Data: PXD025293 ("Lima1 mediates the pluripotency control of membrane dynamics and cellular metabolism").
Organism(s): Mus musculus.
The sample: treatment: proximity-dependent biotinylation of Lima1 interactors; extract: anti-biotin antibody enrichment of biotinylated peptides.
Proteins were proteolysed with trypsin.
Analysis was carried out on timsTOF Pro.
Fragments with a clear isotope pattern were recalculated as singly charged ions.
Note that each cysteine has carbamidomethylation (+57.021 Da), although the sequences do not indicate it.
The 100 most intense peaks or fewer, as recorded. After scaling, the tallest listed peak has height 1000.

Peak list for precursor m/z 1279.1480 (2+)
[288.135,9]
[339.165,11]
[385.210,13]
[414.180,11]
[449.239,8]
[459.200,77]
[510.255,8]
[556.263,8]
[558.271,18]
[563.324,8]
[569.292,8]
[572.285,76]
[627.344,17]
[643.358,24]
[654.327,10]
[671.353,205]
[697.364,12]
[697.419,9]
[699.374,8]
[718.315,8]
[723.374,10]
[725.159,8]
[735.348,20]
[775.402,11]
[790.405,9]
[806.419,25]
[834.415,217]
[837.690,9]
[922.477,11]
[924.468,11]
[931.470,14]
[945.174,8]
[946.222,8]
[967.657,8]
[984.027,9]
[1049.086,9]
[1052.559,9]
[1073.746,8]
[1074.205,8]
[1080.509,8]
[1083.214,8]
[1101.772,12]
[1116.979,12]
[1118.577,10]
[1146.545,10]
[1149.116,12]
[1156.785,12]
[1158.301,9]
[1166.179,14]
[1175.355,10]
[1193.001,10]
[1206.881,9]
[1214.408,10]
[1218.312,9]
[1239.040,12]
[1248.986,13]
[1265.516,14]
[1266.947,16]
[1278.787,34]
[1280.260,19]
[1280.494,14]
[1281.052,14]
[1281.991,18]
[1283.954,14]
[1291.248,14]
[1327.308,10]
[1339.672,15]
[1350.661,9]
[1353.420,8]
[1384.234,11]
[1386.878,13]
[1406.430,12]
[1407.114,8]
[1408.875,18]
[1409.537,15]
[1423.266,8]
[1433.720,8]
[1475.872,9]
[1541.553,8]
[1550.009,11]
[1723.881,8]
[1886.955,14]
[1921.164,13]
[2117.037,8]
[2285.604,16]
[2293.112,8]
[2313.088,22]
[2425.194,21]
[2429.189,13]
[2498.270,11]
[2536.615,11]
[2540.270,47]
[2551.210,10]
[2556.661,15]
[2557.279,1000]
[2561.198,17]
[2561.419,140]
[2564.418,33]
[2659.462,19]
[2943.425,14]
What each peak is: y_5 = 697.364; y_8 = 922.477; y_16 = 1723.881; y_17 = 1886.955; b_4 = 459.200; b_5 = 572.285; b_6 = 671.353; b_7 = 834.415; b_8 = 931.470; b_13 = 1433.720; b_21 = 2313.088; b_6-NH3 = 654.327; a_6 = 643.358; a_7 = 806.419; p = 2557.279
Top hit: GCQLLVYPGAFNLTTGPAHWELL, probability 0.90
Mods: only the fixed ones
Theoretical neutral mass: 2556.2835 Da
Precursor mass error: -0.8 ppm
Intensity explained: 59%
Backbone bonds with an ion: 9 of 22
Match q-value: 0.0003
From protein: Omega-amidase NIT2 (Nit2, Q9JHW2)
Residues: 169-191
Organism: Mus musculus
Measured neutral mass: 2556.281 Da
Order not fixed by the main ion series: G1-L4, G9-L13, G16-A18, H19-E21